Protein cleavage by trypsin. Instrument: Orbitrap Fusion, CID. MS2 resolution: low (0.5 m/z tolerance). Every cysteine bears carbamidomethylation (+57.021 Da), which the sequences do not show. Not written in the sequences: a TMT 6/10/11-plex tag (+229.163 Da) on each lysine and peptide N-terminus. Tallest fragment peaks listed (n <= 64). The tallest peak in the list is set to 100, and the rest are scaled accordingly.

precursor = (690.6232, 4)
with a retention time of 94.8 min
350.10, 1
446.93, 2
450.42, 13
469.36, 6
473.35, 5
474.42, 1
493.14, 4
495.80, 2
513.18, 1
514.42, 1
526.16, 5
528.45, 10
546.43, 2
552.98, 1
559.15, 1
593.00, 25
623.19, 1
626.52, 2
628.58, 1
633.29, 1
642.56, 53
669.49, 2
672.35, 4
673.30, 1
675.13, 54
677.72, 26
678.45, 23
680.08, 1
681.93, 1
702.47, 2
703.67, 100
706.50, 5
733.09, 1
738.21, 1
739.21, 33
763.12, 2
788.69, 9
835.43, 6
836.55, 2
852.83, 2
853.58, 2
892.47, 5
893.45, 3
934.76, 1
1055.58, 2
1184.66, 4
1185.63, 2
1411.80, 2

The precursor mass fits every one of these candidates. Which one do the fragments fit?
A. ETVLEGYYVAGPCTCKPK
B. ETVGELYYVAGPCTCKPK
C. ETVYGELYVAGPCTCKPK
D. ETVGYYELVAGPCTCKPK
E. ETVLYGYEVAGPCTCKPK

E, that is, ETVLYGYEVAGPCTCKPK. Matching the b and y ions to the spectrum gives 16 for A, 16 for B, 16 for C, 15 for D and 23 for E.

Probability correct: 0.99
Fragment matches:
703.67	y8++
675.13	y7++
642.56	b9++ or y13+++
739.21	y9++
677.72	b10++
593.00	b8++
528.45	b7++
788.69	y10++
835.43	b5
526.16	y10+++
473.35	y2
706.50	b11++
892.47	b6
672.35	b4
493.14	y9+++
1184.66	b8
893.45	b6 13C
1185.63	b8 13C
836.55	b5 13C
852.83	y11++
546.43	y5++
626.52	y6++
1055.58	b7
495.80	y4++
673.30	b4 13C
474.42	y2 13C